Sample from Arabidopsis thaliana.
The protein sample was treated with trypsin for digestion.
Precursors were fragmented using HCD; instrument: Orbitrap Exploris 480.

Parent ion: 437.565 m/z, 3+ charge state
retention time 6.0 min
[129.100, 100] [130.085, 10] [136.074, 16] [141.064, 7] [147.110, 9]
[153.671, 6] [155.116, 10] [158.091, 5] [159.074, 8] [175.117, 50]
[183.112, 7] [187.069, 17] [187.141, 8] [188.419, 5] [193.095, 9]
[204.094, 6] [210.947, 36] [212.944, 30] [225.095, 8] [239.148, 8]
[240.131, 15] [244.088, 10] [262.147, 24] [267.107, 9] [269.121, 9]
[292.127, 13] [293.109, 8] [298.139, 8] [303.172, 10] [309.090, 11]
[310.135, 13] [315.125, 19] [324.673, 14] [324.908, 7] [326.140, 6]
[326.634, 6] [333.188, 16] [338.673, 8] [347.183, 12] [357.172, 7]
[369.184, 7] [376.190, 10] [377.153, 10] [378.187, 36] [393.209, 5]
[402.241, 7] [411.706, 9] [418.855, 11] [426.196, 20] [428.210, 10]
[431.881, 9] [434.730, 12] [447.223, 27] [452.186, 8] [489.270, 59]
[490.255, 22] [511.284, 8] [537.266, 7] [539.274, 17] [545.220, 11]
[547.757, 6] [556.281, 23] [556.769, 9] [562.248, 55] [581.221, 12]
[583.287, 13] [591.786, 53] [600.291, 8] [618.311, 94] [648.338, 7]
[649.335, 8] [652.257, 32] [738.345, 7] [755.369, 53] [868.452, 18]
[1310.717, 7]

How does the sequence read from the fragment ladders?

The neutral mass of the precursor (m/z 437.565, 3+) is 1309.673 Da.

y ladder (C-terminus first), start = water + proton (19.018):
y1 175.117: +156.099 = R
y2 303.172: +128.055 = Q
y3 402.241: +99.069 = V
y4 489.270: +87.029 = S
y5 618.311: +129.041 = E
y6 755.369: +137.058 = H
y7 868.452: +113.083 = L/I
The gap from the last y ion to the whole peptide (MH+) is 442.23, which corresponds to a stretch that the mass alone does not identify

Putting the steps together: [gap 442.23]LHESVQR. This is not a full sequence. Each L may be isoleucine.

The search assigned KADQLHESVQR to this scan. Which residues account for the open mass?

- KADQ: calculated 442.218, observed 442.23
The peptide's calculated mass is 1309.674 Da.

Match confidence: almost certain
Fragment ions:
175.117 y1
303.172 y2
402.241 y3
489.270 y4
618.311 y5
755.369 y6
378.187 y6^2
868.452 y7
434.730 y7^2
591.786 y10^2
347.183 b6^2
411.706 b7^2
158.091 y1-NH3
738.345 y6-NH3
369.184 y6-H2O^2
547.757 y9-NH3^2
183.112 b2-NH3
298.139 b3-NH3
426.196 b4-NH3
539.274 b5-NH3
338.673 b6-NH3^2
431.881 p-NH3^3
159.074 int. AD-CO
187.069 int. AD
244.088 int. DQ
267.107 int. HE
315.125 int. ADQ
357.172 int. DQL
428.210 int. ADQL